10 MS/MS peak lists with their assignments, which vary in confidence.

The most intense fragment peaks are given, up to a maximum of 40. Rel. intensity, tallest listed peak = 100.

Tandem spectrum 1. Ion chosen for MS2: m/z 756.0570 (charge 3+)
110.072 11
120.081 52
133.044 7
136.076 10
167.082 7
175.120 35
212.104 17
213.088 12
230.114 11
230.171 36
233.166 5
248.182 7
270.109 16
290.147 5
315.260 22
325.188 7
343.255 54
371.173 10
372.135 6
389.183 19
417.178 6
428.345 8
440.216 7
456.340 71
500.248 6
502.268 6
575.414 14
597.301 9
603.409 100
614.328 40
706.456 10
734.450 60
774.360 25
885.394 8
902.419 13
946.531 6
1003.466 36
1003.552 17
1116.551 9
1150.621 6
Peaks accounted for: 120.081: F immonium; 133.044: C(cam) immonium; 175.120: y_1; 212.104: internal-PN; 213.088: internal-PN(+0.98); 230.114: internal-TQ; 230.171: whole tag; 270.109: internal-PN(+0.98)G; 290.147: y_2; 315.260: a_1; 325.188: internal-PNL; 343.255: b_1; 372.135: internal-C(+57.02)PN; 417.178: internal-PN(+0.98)GF; 428.345: a_2; 440.216: internal-PNLN(+0.98); 456.340: b_2; 500.248: y_4-NH3; 575.414: a_3; 597.301: y_5-NH3; 603.409: b_3; 614.328: y_5; 706.456: a_4; 734.450: b_4; 774.360: y_6; 885.394: y_7-NH3; 902.419: y_7; 946.531: b_6; 1003.466: y_8; 1003.552: b_7; 1116.551: y_9; 1150.621: b_8
Rank 1: (+229.16)-IIFMPN(+0.98)GFITQC(+57.02)PNLN(+0.98)R
Confidence: firm
Taxon: Mus musculus | Stretches of unproven order: P5-N6, P13-L15

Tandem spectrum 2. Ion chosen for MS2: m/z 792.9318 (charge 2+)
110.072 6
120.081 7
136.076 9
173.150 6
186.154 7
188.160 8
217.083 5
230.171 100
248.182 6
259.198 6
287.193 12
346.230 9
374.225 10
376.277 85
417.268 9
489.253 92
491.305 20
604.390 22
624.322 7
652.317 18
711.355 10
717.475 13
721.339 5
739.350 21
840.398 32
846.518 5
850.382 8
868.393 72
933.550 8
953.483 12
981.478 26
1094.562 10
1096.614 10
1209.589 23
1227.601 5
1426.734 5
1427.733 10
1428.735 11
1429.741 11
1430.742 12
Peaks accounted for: 136.076: Y immonium; 217.083: internal-SE; 230.171: whole tag; 259.198: a_1; 287.193: b_1; 346.230: a_2; 374.225: b_2; 376.277: y_1; 489.253: b_3; 491.305: y_2; 604.390: y_3; 624.322: a_4; 652.317: b_4; 711.355: a_5; 717.475: y_4; 721.339: b_5-H2O; 739.350: b_5; 840.398: a_6; 846.518: y_5; 850.382: b_6-H2O; 868.393: b_6; 933.550: y_6; 953.483: a_7; 981.478: b_7; 1094.562: b_8; 1096.614: y_7; 1209.589: b_9
Rank 1: (+229.16)-GSN(+0.98)YSEILDK(+229.16)
Confidence: firm
Taxon: Mus musculus | Stretches of unproven order: none

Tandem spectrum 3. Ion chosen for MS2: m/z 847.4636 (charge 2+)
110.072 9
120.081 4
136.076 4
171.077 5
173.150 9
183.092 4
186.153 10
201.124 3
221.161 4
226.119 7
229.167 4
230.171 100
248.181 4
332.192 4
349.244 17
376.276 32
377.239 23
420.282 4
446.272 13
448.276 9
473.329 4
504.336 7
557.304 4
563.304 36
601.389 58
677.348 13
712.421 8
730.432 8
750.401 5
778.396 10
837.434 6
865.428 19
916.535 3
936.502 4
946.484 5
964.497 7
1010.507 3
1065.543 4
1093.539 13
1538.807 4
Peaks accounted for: 120.081: F immonium; 226.119: internal-PQ; 230.171: whole tag; 349.244: a_1; 376.276: y_1; 377.239: b_1; 420.282: a_2; 448.276: b_2; 504.336: y_2; 563.304: b_3; 601.389: y_3; 677.348: b_4; 712.421: y_4-H2O; 730.432: y_4; 750.401: a_5; 778.396: b_5; 837.434: a_6; 865.428: b_6; 916.535: y_6; 936.502: a_7; 946.484: b_7-H2O; 964.497: b_7; 1065.543: a_8; 1093.539: b_8
Rank 1: (+229.16)-FAN(+0.98)NTSVEPQK(+229.16)
Confidence: firm
Taxon: Mus musculus | Stretches of unproven order: none

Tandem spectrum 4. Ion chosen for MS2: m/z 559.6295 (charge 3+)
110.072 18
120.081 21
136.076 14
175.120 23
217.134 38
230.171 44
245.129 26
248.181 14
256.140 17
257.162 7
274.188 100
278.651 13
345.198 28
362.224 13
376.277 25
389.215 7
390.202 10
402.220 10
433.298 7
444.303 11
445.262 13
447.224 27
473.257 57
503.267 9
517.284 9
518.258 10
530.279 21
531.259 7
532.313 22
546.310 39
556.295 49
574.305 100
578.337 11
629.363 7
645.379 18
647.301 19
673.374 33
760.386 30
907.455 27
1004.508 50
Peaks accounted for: 120.081: F immonium; 175.120: y_1; 217.134: internal-PF-CO; 230.171: whole tag; 245.129: internal-PF; 257.162: y_2-NH3; 274.188: y_2; 345.198: b_1; 389.215: y_3; 390.202: internal-FLE; 402.220: y_10 3+; 445.262: a_2; 473.257: b_2; 518.258: y_4; 546.310: a_3; 556.295: b_3-H2O; 574.305: b_3; 645.379: a_4; 647.301: y_5; 673.374: b_4; 760.386: y_6; 907.455: y_7; 1004.508: y_8
Rank 1: (+229.16)-N(+0.98)QTVPFLEEDVR
Confidence: good
Taxon: Mus musculus | Stretches of unproven order: none

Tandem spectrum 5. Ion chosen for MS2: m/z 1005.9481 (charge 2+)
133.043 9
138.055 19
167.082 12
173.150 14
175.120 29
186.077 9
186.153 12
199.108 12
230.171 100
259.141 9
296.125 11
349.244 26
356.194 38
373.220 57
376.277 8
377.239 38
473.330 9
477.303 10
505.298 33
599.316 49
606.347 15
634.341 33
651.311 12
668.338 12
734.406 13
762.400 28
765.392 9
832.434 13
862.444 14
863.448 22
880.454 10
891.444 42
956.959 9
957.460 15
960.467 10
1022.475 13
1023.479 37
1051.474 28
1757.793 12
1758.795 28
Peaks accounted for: 133.043: C(cam) immonium; 175.120: y_1; 199.108: internal-PT; 230.171: whole tag; 259.141: y_2-NH3; 349.244: a_1; 356.194: y_3-NH3; 373.220: y_3; 377.239: b_1; 477.303: a_2; 505.298: b_2; 599.316: y_5; 606.347: a_3; 634.341: b_3; 668.338: y_6-H3PO4; 734.406: a_4; 762.400: b_4; 765.392: y_7-H3PO4; 862.444: y_8-H3PO4; 863.448: a_5; 891.444: b_5; 956.959: prec-H3PO4 2+; 957.460: prec-H3PO4 2+ 13C; 1022.475: y_9-H3PO4; 1023.479: a_6; 1051.474: b_6
Rank 1: (+229.16)-FQEQEC(+57.02)PPS(+79.97)PEPTR
Confidence: firm
Taxon: Mus musculus | Stretches of unproven order: P7-S9, P10-E11, P12-T13

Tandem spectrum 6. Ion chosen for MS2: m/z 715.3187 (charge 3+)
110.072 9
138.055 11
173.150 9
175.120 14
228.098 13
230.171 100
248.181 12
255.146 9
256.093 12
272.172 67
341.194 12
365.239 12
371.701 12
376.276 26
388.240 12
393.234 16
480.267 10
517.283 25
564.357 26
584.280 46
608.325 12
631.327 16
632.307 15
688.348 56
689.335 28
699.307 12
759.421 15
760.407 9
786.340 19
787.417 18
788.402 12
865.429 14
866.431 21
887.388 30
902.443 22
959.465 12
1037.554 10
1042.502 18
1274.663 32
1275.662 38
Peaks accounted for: -
Rank 1: unknown

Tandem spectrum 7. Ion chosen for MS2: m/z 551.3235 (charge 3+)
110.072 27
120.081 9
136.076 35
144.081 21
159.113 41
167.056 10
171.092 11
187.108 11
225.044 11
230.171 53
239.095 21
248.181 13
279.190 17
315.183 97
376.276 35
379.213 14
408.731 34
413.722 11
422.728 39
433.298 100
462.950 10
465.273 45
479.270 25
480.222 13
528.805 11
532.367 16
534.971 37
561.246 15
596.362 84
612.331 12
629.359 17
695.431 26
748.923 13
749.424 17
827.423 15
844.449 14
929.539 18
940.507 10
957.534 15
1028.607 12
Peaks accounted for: 136.076: Y immonium; 230.171: whole tag; 315.183: b_3 2+; 376.276: y_1; 379.213: b_4 2+; 413.722: b_5-H2O 2+; 422.728: b_5 2+; 433.298: y_2; 479.270: b_6 2+; 528.805: b_7 2+; 596.362: y_3; 612.331: b_3-NH3; 629.359: b_3; 695.431: y_4; 827.423: b_5-NH3; 844.449: b_5; 929.539: a_6; 940.507: b_6-NH3; 957.534: b_6
Rank 1: (+229.16)-RQN(+0.98)QSLVYGK(+229.16)
Confidence: fair
Other candidates: (+229.16)-RQ(+0.98)NQSLVYGK(+229.16) - speculative
Localization is not certain.
Taxon: Mus musculus

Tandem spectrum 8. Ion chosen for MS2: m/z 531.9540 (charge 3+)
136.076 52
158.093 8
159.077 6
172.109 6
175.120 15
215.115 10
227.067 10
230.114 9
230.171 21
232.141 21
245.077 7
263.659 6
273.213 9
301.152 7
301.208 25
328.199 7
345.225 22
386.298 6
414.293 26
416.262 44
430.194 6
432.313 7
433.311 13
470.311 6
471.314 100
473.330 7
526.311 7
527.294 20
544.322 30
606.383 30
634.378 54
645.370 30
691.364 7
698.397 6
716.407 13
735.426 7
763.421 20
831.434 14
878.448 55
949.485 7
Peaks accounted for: 136.076: Y immonium; 158.093: y_1-NH3; 175.120: y_1; 215.115: y_2-NH3; 227.067: internal-EN(+0.98)-H2O; 230.114: internal-TQ; 230.171: whole tag; 232.141: y_2; 245.077: internal-EN(+0.98); 273.213: a_1; 301.152: internal-ATQ; 301.208: b_1; 328.199: y_3-NH3; 345.225: y_3; 386.298: a_2; 414.293: b_2; 416.262: y_4; 471.314: b_3; 527.294: y_5-NH3; 544.322: y_5; 606.383: a_4; 634.378: b_4; 645.370: y_6; 698.397: y_7-H2O; 716.407: y_7; 735.426: a_5; 763.421: b_5; 831.434: y_8; 878.448: b_6; 949.485: b_7
Rank 1: (+229.16)-ALGYEN(+0.98)ATQALGR
Confidence: firm
Taxon: Mus musculus | Stretches of unproven order: none

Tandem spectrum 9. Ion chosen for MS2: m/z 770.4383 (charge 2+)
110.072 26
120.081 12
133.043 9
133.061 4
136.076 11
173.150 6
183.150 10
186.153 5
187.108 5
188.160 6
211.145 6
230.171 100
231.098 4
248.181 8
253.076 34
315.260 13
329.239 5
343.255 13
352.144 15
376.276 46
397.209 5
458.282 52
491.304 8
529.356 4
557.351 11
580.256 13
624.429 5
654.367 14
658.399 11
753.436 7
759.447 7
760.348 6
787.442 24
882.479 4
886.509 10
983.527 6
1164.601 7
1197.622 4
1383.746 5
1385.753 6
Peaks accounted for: 136.076: Y immonium; 230.171: whole tag; 231.098: internal-TE; 315.260: a_1; 343.255: b_1; 376.276: y_1; 458.282: b_2; 491.304: y_2; 529.356: a_3; 557.351: b_3; 654.367: y_3; 658.399: b_4; 753.436: y_4; 759.447: a_5; 787.442: b_5; 882.479: y_5; 886.509: b_6; 983.527: y_6; 1164.601: b_8; 1197.622: y_8
Rank 1: (+229.16)-IN(+0.98)VTEVYDK(+229.16)
Confidence: firm
Taxon: Mus musculus | Stretches of unproven order: none

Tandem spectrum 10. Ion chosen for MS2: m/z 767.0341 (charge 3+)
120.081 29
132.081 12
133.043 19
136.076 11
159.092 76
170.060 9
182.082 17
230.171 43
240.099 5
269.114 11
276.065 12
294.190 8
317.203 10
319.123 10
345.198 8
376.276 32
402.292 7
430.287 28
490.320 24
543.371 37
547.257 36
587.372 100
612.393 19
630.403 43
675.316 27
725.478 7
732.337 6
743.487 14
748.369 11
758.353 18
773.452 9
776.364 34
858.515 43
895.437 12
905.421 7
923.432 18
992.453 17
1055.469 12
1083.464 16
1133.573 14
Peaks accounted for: 120.081: F immonium; 133.043: C(cam) immonium; 159.092: W immonium; 230.171: whole tag; 294.190: y_3 2+; 317.203: a_1; 345.198: b_1; 376.276: y_1; 490.320: y_2; 547.257: b_3; 587.372: y_3; 675.316: b_4; 748.369: a_5; 758.353: b_5-H2O; 773.452: y_4; 776.364: b_5; 895.437: a_6; 905.421: b_6-H2O; 923.432: b_6; 1055.469: a_7; 1083.464: b_7
Rank 1: (+229.16)-DSN(+0.98)QTFC(+57.02)WEQWPNK(+229.16)
Confidence: firm
Taxon: Mus musculus | Stretches of unproven order: S2-N3, W8-Q10

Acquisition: Sample: Mus musculus. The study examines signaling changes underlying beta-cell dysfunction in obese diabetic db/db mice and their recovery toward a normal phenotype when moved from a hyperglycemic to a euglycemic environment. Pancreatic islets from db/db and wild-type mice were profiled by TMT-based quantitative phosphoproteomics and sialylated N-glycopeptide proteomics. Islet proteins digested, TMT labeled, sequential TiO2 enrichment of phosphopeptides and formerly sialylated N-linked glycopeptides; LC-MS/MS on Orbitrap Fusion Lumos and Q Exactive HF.